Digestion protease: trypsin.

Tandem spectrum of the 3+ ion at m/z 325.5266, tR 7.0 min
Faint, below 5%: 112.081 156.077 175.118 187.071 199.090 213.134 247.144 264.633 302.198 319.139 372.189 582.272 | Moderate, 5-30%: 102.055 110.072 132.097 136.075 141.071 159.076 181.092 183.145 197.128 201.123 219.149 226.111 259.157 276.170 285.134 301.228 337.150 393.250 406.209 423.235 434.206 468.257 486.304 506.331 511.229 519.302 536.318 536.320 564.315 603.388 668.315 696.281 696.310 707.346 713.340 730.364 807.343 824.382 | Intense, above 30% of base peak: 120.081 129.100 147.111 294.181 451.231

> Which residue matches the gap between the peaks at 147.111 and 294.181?
Here the gap is 147.070, a match for phenylalanine (F) with its residue mass of 147.068.

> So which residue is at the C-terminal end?
That is lysine (K).

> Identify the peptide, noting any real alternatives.
ENKPIVFK
Conf.: 0.99
Also possible: nothing close

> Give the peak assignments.
y1 = 147.111, y2 = 294.181, y3 = 393.250, y3++ = 197.128, y4 = 506.331, y5 = 603.388, y5++ = 302.198, b3 = 372.189, y2-H2O = 276.170, b4-H2O = 451.231, b5-H2O = 564.315, a1 = 102.055, Imm-F = 120.081

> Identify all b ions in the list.
b3.